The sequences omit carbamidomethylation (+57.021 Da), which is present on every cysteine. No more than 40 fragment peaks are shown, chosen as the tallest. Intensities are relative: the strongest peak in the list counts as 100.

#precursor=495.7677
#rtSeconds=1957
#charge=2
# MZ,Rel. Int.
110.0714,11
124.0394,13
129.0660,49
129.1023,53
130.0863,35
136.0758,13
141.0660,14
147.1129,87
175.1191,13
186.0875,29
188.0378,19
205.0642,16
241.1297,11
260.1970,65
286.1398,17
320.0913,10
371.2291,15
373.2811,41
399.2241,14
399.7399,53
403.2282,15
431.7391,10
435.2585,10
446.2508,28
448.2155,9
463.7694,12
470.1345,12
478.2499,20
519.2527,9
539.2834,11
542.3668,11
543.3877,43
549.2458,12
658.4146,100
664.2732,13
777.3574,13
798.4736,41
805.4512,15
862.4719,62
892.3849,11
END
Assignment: GAGM(+15.99)DGIILK (prob. 99%)
PTMs: oxidation on M4 | Chemical formula: C42H75N11O14S | Error: -0.7 ppm | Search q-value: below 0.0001 | Species: Sulfurospirillum multivorans | Precursor neutral mass: 989.521 Da | Order not fixed by the main ion series: G1-A2, G6-I7
Interpreted peaks:
y6: 658.41
y1: 147.11
y2: 260.20
y8: 862.47
y8-CH4SO²⁺: 399.74
y1-H2O: 129.10
b2: 129.07
y5: 543.39
y3: 373.28
y8-CH4SO: 798.47
y1-NH3: 130.09
b3: 186.09
int(DGI): 286.14
int(GM(+15.99)): 205.06
y7²⁺: 403.23
y7-CH4SO²⁺: 371.23
y7: 805.45
int(DGII): 399.22
prec-CH4SO²⁺: 463.77
int(GM(+15.99)D): 320.09
y8²⁺: 431.74

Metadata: Species listed for the study: Sulfurospirillum multivorans and Sulfurospirillum cavolei NBRC 109482. Sample details: material: cells; extract: crude extract, short SDS gel cleanup. Enzyme: trypsin. The mass spectrometer used was Orbitrap Fusion, with HCD as the fragmentation method.